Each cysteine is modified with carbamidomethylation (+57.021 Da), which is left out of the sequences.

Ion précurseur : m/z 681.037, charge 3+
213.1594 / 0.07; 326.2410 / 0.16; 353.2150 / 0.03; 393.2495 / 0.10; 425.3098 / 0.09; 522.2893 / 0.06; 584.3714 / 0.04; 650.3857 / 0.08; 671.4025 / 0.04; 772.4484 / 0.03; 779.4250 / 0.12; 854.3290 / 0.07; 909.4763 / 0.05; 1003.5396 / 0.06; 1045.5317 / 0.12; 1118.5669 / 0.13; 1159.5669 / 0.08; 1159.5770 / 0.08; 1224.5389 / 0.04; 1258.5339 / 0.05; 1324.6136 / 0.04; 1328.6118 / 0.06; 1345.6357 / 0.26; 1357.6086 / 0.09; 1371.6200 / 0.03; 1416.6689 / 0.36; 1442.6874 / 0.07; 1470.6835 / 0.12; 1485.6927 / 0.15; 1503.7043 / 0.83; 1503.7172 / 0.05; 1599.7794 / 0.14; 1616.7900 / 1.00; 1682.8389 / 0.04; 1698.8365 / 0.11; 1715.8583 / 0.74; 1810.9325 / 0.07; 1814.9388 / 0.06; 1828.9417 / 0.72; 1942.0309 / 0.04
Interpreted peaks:
393.2495: y3 +FVK
522.2893: y4 +E
650.3857: y5 +K
779.4250: y6 +E
1045.5317: y8 +HE
1159.5770: y9 +N
1345.6357: y11 +GE
1416.6689: y12 +A
1503.7043: y13 +S
1616.7900: y14 +I
1715.8583: y15 +V
1828.9417: y16 +I
1942.0309: y17 +I
213.1594: b2 +VI
326.2410: b3 +I
425.3098: b4 +V
1328.6118: y11-NH3
1485.6927: y13-H2O
1599.7794: y14-NH3
1698.8365: y15-NH3
1810.9325: y16-H2O
What it could be:
1. VIIVISAGENHEEKEFVK [firm, 99%]
Modifications: none; Chemical formula: C92H149N23O29; Intensity explained: 83%; Bond coverage: 13 of 17; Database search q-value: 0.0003; Order not fixed by the main ion series: G8-E9, H11-E12, F16-K18

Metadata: Sample source (organism): Mus musculus. Recorded for this sample: material: sperm from caudal epididymis; time: 8 weeks old; multiplexed genotypes: Tmem232 knockout and wild type. Proteolysis was carried out with trypsin. The mass spectrometer was timsTOF Pro. Fragment peaks have been charge-reduced to 1+ wherever their charge could be determined.